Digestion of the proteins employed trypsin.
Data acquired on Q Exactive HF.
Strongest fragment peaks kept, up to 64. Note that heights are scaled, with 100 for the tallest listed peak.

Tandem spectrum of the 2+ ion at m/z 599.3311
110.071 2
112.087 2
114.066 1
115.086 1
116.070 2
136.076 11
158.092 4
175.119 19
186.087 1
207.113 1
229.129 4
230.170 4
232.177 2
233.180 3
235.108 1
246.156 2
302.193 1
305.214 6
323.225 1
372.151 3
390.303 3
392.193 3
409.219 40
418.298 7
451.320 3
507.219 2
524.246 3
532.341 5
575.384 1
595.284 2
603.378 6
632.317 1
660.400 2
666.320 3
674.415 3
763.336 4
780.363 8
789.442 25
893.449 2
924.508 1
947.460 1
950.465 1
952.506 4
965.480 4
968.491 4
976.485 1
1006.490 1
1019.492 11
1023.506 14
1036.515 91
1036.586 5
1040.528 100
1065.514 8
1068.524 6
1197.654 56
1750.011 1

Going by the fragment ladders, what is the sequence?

The precursor m/z of 599.3311 at charge 2+ translates to a neutral mass of 1196.648 Da.

Series: y; read from: C-terminus; start: water plus a proton (19.018):
y1 175.119: +156.101 = R
y2 246.156: +71.037 = A
y3 409.219: +163.063 = Y
y4 524.246: +115.027 = D
y5 595.284: +71.038 = A
y6 666.320: +71.036 = A
y7 780.363: +114.043 = N
From the final y ion to the full peptide (MH+): 417.29 = L/I with the terminal +304.21

b ions: N-terminus first, starting mass one proton (1.007):
b1 418.298: +417.291 = L/I with the terminal +304.21
b2 532.341: +114.043 = N
b3 603.378: +71.037 = A
b4 674.415: +71.037 = A
b5 789.442: +115.027 = D
b6 952.506: +163.064 = Y
Difference between MH+ less water and the last b ion: 227.14 = a gap that could be A + R, or L/I + N, or Q + V

So the match is [TMTpro]-INAADYAR, and its mass works out to 1196.647 Da. Caveat: nothing in these steps tells L from I.

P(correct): 0.99
Labelled peaks:
mz,ion
112.087,imm(R-NH3)
136.076,imm(Y)
158.092,y1-NH3
175.119,y1
229.129,y2-NH3
246.156,y2
305.214,intact tag
372.151,int NAAD
390.303,a1
392.193,y3-NH3
409.219,y3
418.298,b1
507.219,y4-NH3
524.246,y4
532.341,b2
575.384,a3
595.284,y5
603.378,b3
666.320,y6
674.415,b4
763.336,y7-NH3
780.363,y7
789.442,b5
924.508,a6
952.506,b6
1197.654,parent